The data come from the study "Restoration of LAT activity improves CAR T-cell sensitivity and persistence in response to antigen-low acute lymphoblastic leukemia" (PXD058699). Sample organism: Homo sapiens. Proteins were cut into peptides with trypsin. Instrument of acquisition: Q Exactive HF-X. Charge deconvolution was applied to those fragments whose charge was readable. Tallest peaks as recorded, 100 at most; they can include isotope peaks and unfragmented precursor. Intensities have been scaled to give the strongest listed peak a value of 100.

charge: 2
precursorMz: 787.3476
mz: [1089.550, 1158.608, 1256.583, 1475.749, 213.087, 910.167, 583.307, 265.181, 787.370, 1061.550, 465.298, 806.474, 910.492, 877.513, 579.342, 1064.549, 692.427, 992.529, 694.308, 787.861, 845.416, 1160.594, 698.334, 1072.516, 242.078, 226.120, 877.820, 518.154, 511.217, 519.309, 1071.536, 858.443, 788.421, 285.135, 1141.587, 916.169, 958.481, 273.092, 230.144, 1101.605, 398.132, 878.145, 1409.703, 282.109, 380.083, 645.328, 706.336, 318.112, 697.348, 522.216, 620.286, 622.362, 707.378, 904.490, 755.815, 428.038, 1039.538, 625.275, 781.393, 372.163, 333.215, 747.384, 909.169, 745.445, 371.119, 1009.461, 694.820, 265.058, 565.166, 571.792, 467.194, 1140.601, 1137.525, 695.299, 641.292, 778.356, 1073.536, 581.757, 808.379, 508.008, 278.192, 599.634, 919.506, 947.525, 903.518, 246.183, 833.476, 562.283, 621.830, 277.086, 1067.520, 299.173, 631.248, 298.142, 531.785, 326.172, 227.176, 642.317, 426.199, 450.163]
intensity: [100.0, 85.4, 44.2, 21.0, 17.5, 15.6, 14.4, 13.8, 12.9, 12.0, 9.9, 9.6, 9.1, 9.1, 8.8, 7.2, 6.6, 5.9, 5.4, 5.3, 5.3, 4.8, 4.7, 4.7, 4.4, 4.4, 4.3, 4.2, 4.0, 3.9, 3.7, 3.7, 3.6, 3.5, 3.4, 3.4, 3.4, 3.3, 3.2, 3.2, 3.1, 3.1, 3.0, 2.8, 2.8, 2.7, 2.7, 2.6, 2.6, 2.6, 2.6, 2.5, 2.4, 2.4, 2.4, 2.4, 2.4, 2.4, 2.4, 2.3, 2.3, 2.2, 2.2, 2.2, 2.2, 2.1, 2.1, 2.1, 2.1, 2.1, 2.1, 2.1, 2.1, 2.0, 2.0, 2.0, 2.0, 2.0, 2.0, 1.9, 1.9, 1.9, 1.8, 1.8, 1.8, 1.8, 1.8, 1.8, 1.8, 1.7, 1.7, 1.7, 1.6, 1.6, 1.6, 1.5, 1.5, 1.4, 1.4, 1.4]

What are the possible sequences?
1) DAMPS(ph)DANLNSINK(+4) (prob. 99%)

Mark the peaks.
265.18 is y2 | 465.30 is y4 | 579.34 is y5 | 692.43 is y6 | 806.47 is y7 | 877.51 is y8 | 992.53 is y9 | 1256.58 is y11 | 694.31 is y12^2+ | 318.11 is b3 | 1061.55 is y10-H3PO4 | 1158.61 is y11-H3PO4 | 620.29 is y11-NH3^2+ | 645.33 is y12-H3PO4^2+ | 778.36 is prec-H2O^2+ | 299.17 is internal ANL | 380.08 is internal PS(ph)D | 565.17 is internal PS(ph)DAN

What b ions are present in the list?
b3.

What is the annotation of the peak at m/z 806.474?
The signal at m/z 806.474 is annotated y7: the last 7 residues (NLNSINK), charge 1+.